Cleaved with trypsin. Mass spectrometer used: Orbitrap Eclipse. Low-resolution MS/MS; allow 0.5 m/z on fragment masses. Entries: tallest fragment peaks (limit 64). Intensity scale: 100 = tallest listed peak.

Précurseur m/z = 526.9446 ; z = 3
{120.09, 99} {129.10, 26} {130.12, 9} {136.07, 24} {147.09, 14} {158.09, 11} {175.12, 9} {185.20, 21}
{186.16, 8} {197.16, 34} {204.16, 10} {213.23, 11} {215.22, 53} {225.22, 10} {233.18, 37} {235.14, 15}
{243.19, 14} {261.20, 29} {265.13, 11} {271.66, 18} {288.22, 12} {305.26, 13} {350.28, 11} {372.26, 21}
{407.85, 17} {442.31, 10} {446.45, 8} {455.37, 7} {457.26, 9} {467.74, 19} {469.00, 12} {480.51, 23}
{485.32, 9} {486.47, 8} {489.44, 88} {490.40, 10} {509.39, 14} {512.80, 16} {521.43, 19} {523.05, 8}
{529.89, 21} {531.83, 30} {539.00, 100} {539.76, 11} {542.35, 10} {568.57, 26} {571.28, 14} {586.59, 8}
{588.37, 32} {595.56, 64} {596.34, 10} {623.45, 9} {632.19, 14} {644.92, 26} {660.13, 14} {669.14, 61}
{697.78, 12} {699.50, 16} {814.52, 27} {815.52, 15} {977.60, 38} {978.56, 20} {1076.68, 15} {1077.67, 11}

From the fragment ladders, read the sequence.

Neutral precursor mass: 1577.812 Da, from m/z 526.9446 at charge 3+.

y series, read from the C-terminus, starting from water plus a proton (19.018):
y1 147.09: +128.07 = K/Q
y2 204.16: +57.07 = G
y3 305.26: +101.10 = T
y4 442.31: +137.05 = H
y5 571.28: +128.97 = E
y6 699.50: +128.22 = K/Q
y7 814.52: +115.02 = D
y8 977.60: +163.08 = Y
y9 1076.68: +99.08 = V
Taking the last y ion from MH+ leaves 502.14 = residues not identified by this step

Partial sequence: [502.14]VYD(K/Q)EHTG(K/Q).

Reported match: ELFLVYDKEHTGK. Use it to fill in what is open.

502.14 Da is ELFL, whose residues add up to 502.279.
The whole peptide comes to 1577.809 Da, against 1577.812 measured.

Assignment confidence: very strong
What each peak is: 120.09 [Imm-F]; 129.10 [y1-H2O]; 136.07 [Imm-Y]; 147.09 [y1]; 204.16 [y2]; 215.22 [a2]; 225.22 [b2-H2O]; 243.19 [b2]; 288.22 [y3-NH3]; 305.26 [y3]; 350.28 [y6++]; 372.26 [b3-H2O]; 407.85 [y7++]; 442.31 [y4]; 446.45 [y11+++]; 485.32 [b4-H2O]; 489.44 [y8++]; 539.00 [y9++]; 571.28 [y5]; 595.56 [y10++]; 669.14 [y11++]; 699.50 [y6]; 814.52 [y7]; 815.52 [y7 iso1]; 977.60 [y8]; 978.56 [y8 iso1]; 1076.68 [y9]; 1077.67 [y9 iso1]